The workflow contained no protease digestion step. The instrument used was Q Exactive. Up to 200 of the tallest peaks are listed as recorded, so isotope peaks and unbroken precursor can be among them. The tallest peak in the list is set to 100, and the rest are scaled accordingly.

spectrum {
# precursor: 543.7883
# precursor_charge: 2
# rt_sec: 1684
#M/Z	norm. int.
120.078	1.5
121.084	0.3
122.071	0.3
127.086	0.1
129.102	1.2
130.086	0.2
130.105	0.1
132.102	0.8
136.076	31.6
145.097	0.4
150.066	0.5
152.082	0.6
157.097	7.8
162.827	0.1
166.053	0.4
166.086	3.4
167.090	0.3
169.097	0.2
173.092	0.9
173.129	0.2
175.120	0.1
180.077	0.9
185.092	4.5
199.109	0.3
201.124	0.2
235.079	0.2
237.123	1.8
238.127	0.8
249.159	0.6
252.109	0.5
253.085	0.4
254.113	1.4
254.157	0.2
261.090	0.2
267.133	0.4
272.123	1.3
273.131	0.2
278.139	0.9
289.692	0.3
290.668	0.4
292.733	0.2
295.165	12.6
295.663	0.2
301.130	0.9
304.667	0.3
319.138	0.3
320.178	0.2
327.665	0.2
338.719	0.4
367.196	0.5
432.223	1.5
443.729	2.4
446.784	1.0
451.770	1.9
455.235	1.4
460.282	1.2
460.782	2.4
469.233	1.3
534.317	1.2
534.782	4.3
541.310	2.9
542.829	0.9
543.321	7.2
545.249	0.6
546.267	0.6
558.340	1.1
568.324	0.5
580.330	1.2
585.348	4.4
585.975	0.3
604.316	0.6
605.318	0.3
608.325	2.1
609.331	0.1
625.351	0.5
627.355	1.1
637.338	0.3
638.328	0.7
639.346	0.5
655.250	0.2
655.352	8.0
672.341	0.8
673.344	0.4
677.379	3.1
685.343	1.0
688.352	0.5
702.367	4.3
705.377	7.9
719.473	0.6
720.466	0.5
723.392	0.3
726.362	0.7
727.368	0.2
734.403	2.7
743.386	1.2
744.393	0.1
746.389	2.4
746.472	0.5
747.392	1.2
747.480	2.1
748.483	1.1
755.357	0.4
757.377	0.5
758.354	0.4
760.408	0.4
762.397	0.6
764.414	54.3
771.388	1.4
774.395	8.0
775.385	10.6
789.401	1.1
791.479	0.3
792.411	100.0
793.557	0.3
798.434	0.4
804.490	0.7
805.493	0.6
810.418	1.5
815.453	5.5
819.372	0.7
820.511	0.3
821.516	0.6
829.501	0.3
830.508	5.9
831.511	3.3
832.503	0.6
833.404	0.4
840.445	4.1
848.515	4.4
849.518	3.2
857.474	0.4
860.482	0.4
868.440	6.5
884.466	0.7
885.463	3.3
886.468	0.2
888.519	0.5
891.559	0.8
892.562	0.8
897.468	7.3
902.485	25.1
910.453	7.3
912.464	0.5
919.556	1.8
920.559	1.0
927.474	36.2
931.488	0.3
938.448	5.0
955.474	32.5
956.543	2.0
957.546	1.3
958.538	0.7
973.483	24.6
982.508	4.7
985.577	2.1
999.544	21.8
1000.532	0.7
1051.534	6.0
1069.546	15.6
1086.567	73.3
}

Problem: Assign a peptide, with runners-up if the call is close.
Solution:
  SPSLRNHYL (99%)

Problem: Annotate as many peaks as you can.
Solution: 792.411 [b7] | 1086.567 [parent] | 764.414 [a7] | 927.474 [a8] | 955.474 [b8] | 136.076 [Y immonium] | 902.485 [y7] | 999.544 [y8] | 295.165 [y2] | 775.385 [b7-NH3] | 655.352 [b6] | 774.395 [b7-H2O] | 705.377 [internal PSLRNH] | 157.097 [a2] | 815.453 [y6] | 938.448 [b8-NH3] | 982.508 [y8-NH3] | 185.092 [b2] | 534.782 [parent-H2O²⁺] | 702.367 [y5] | 885.463 [y7-NH3] | 541.310 [b5] | 432.223 [y3] | 254.113 [b3-H2O] | 272.123 [b3] | 469.233 [b8-H2O²⁺] | 627.355 [a6] | 685.343 [y5-NH3] | 301.130 [internal HY] | 132.102 [y1] | 638.328 [b6-NH3] | 884.466 [y7-H2O] | 546.267 [y4] | 367.196 [b4-H2O] | 252.109 [internal NH] | 568.324 [internal PSLRN] | 637.338 [b6-H2O] | 201.124 [internal SL] | 886.468 [y7-NH3 iso1] | 173.129 [internal SL-CO]

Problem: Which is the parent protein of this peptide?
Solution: Homologous recombination OB-fold protein (HROB, Q8N3J3), residues 554 to 562.

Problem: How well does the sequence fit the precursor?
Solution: The calculated m/z comes out at 543.7882, for an error of +0.2 ppm.

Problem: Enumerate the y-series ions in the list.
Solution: y1, y2, y3, y4, y5, y6, y7 and y8.

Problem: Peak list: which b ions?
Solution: b2, b3, b5, b6, b7 and b8.